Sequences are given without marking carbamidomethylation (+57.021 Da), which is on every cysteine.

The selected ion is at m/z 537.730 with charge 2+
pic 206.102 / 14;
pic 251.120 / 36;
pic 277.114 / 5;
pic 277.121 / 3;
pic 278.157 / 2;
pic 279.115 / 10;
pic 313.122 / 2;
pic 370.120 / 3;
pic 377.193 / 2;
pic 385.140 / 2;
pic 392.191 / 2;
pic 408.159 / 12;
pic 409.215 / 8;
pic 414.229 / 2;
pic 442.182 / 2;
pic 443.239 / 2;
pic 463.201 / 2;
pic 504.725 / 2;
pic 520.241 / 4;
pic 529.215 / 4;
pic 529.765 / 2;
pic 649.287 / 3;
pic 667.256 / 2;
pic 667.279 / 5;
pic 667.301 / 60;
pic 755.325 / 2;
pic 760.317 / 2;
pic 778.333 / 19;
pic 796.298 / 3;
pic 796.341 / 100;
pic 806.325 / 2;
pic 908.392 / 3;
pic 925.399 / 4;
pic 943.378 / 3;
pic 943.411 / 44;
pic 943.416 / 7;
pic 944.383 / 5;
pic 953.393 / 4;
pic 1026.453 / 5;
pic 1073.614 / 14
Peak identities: 409.22: y3; 667.30: y5; 796.34: y6; 943.42: y7; 279.12: b2; 408.16: b3; 392.19: y3-NH3; 520.24: y4-H2O; 649.29: y5-H2O; 778.33: y6-H2O; 925.40: y7-H2O; 463.20: y7-H2O^2+; 251.12: a2; 529.22: precursor-NH3^2+
Best match: MFEEEYAR, probability 99%
Explained intensity: 67% | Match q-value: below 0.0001 | Taxon: Akkermansia muciniphila | Residues the ladder does not order: Y6-R8

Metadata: Species sampled: Akkermansia muciniphila ATCC BAA-835. Cell pellets lysed in 8 M urea, reduced, FASP alkylation and trypsin digestion, C18 ZipTip desalting; nanoElute C18 (25 cm Aurora) separation on a timsTOF Pro in positive DDA-PASEF mode; spectral counting (NSAF) quantification. Sample details: strain: ATCC BAA-835; treatment: monoculture; medium: BHI base medium; material: cell pellet; time: 24 h. Proteolysis: trypsin. Spectra from timsTOF Pro.